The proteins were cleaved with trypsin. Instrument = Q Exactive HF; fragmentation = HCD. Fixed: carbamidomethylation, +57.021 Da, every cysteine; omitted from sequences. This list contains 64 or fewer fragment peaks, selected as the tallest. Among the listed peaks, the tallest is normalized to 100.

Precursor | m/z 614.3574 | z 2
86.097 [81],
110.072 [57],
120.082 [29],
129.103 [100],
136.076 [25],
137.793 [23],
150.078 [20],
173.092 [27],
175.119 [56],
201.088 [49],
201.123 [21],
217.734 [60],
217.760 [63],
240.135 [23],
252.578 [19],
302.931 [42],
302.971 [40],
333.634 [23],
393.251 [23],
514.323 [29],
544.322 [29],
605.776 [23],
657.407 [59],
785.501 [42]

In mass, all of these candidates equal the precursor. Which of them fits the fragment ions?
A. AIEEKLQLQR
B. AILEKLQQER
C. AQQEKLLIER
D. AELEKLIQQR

Answer: D

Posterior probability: 99%
Identified fragments:
imm. L/I	86.097
a2	173.092
y1	175.119
b2	201.088
y6(2+)	393.251
y8(2+)	514.323
y4	544.322
y5	657.407
y6	785.501